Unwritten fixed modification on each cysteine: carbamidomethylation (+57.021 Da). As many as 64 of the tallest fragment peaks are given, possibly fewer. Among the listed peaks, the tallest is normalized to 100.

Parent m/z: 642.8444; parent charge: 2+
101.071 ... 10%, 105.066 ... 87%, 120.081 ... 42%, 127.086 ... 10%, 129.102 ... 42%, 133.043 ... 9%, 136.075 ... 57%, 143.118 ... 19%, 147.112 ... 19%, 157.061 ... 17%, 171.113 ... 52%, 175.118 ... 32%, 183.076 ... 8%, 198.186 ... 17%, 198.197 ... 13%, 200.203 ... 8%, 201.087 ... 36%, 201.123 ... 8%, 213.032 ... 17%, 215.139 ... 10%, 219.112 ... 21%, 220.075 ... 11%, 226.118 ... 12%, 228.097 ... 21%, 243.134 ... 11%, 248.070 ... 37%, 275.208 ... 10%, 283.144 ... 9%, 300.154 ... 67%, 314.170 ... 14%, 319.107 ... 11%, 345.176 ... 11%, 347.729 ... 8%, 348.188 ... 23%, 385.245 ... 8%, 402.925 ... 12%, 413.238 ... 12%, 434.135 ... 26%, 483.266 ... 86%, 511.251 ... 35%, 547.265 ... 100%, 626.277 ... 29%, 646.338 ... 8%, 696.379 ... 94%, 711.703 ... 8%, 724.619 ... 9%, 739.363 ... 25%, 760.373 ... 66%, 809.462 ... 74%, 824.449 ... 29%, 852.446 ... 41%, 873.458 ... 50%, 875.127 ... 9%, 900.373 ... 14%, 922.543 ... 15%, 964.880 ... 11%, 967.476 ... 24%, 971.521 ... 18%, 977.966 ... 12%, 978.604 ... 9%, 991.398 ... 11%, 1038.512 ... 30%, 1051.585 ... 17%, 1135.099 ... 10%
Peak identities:
m/z 120.081: Imm-F
m/z 129.102: y1-H2O
m/z 136.075: Imm-Y
m/z 147.112: y1
m/z 183.076: b2-H2O
m/z 201.087: b2
m/z 275.208: y2
m/z 314.170: b3
m/z 824.449: y7
m/z 971.521: y8
Likeliest peptide: EAIFGTYIDKK 0.90
PTMs: none
Elemental formula: C60H93N13O18
Monoisotopic mass: 1283.6762 Da
Cleavages seen: 5 of 10
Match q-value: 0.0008
Neutral mass: 1283.674 Da
Probably co-isolated: SCADILDYSNK (2+), giving b2 248.070, b3 319.107, y3 348.188, b4 434.135, y4 511.251, y5 626.277, y6 739.363, y7 852.446, y8 967.476, y9 1038.512

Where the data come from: Derived from Schistosoma mansoni. Recorded for this sample: material: esophageal fragment of adult worm; time: adult, 45 days after mouse infection. Protease used: trypsin. The instrument was Q Exactive HF.